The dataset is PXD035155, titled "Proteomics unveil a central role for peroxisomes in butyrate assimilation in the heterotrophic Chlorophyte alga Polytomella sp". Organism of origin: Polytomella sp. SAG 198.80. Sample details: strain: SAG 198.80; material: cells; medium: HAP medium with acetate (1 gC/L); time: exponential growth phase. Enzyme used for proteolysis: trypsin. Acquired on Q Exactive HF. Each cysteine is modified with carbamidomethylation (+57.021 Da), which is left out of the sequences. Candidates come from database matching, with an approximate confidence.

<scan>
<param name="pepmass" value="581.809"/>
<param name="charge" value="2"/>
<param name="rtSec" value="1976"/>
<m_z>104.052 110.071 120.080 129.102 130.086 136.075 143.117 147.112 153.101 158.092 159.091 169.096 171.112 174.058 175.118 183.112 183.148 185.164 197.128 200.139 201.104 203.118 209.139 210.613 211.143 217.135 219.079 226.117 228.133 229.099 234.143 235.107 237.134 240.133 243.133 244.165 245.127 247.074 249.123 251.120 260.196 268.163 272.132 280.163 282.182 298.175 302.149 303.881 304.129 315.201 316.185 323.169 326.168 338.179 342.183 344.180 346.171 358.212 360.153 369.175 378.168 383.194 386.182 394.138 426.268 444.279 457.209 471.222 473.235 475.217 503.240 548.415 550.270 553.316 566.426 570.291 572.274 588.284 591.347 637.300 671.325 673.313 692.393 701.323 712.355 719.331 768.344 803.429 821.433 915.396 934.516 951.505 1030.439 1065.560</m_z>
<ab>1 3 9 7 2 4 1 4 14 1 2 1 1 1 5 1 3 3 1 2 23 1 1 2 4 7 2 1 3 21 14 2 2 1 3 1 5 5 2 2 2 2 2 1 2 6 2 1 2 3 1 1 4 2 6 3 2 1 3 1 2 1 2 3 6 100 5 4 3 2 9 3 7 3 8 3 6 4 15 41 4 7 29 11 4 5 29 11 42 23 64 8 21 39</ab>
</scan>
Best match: PMIETFPLSK, probability 99%
PTMs: none; Chemical formula: C54H87N11O15S; Calculated mass: 1161.6104 Da; Bond coverage: 8 of 9; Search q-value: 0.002; From protein: Enoyl reductase (ER) domain-containing protein (PPAR00522_LOCUS15430, A0A7S0VAU5); Location: 390-399; Neutral mass: 1161.603 Da; Residues the ladder does not order: P7-L8
Labelled peaks:
m/z 147.112: y1
m/z 234.143: y2
m/z 444.279: y4
m/z 591.347: y5
m/z 692.393: y6
m/z 821.433: y7
m/z 934.516: y8
m/z 1065.560: y9
m/z 229.099: b2
m/z 342.183: b3
m/z 471.222: b4
m/z 572.274: b5
m/z 719.331: b6
m/z 129.102: y1-H2O
m/z 130.086: y1-NH3
m/z 426.268: y4-H2O
m/z 803.429: y7-H2O
m/z 701.323: b6-H2O
m/z 201.104: a2
m/z 183.148: internal-PL-CO
m/z 211.143: internal-PL
m/z 243.133: internal-IE
m/z 245.127: internal-FP
m/z 249.123: internal-TF
m/z 280.163: internal-PLS-H2O
m/z 298.175: internal-PLS
m/z 326.168: internal-IET-H2O
m/z 344.180: internal-IET
m/z 346.171: internal-TFP
m/z 358.212: internal-FPL
m/z 475.217: internal-MIET
m/z 104.052: imm M
m/z 120.080: imm F